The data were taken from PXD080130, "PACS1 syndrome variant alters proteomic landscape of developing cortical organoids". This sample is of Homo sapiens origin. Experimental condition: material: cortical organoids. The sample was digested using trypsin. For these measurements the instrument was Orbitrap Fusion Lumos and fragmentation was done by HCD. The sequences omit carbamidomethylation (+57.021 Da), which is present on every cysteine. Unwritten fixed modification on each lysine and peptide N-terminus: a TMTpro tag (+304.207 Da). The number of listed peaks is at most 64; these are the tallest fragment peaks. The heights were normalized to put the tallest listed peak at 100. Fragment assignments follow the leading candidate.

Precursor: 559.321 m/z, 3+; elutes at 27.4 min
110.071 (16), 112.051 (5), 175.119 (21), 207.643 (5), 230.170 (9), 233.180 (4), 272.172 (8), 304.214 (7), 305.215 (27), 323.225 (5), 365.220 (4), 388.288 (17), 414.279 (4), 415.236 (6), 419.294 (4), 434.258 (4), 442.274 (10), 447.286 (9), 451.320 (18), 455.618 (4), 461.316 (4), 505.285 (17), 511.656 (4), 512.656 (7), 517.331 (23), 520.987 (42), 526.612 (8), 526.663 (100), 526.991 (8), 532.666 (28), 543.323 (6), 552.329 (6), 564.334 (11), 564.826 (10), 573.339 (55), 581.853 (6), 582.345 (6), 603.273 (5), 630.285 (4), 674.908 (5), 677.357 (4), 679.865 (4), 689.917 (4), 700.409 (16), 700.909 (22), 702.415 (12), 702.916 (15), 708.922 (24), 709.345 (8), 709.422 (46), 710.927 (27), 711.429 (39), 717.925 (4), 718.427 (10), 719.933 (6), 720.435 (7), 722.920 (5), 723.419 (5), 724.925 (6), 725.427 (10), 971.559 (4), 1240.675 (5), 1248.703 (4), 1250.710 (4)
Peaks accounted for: {"precursor-H3PO4+++": 526.663, "intact tag": 305.215, "y1": 451.320, "b7-H3PO4++": 564.334, "y2++": 304.214, "b6-H3PO4": 971.559, "b4-H3PO4++": 365.220, "b1": 461.316}
Putative peptide: RAQS[Phospho]IERK, 0.98
PTMs: phosphorylation on S4
Elemental formula: C56[13C]14H125N18[15N]4O22P
Cleavages seen: 3 of 7
Taxon: Homo sapiens